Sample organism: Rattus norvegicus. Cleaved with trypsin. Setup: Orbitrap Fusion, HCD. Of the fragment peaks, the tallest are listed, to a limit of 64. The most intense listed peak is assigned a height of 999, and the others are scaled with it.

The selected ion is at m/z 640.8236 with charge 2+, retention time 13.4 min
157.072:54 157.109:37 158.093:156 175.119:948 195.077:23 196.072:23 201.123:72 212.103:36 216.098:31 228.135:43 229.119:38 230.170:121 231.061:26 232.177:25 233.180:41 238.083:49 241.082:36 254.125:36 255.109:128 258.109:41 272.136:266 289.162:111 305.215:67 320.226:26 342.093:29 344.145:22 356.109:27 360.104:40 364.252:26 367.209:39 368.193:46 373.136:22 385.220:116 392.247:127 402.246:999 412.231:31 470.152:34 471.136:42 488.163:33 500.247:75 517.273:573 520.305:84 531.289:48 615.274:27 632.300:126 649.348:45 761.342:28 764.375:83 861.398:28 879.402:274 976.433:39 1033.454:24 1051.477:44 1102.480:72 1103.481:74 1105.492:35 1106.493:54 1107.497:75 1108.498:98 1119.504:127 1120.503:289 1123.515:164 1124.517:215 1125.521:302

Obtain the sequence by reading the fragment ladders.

A neutral mass of 1279.633 Da follows from the precursor at m/z 640.8236 with charge 2+.

y series, read from the C-terminus, beginning at water plus a proton (19.018):
y1 175.119: +156.101 = R
y2 289.162: +114.043 = N
y3 402.246: +113.084 = L/I
y4 517.273: +115.027 = D
y5 632.300: +115.027 = D
y6 761.342: +129.042 = E
Step from the final y ion to the whole peptide (MH+): 519.30 = possibly N + T, or Q + S, after taking off the terminal +304.21 (order not shown)

b series, reading in from the N-terminus, initial value a proton (1.007):
b1 392.247: +391.240 = S with the terminal +304.21
b2 520.305: +128.058 = Q
b3 649.348: +129.043 = E
b4 764.375: +115.027 = D
b5 879.402: +115.027 = D
From the final b ion to the full peptide (MH+, water subtracted): 383.23 = a gap, left open

The sequence assigned to this spectrum is (+304.21)-SQEDDLNR, and its computed mass is 1279.633 Da. The masses do not tell L from I, so that choice is not read from the ladders.

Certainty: firm
Peaks accounted for: y1 = 175.12; y2 = 289.16; y3 = 402.25; y4 = 517.27; y5 = 632.30; y6 = 761.34; b1 = 392.25; b2 = 520.31; b3 = 649.35; b4 = 764.38; b5 = 879.40; y1-H2O = 157.11; y1-NH3 = 158.09; y2-NH3 = 272.14; y3-NH3 = 385.22; y4-NH3 = 500.25; y5-NH3 = 615.27; b5-H2O = 861.40; a1 = 364.25; int DL-CO = 201.12; int LN = 228.14; int DL = 229.12; int DD = 231.06; int QE = 258.11; int EDD-H2O = 342.09; int DDL = 344.15; int EDD = 360.10; int QED = 373.14; int QEDD = 488.16; tag ion = 305.22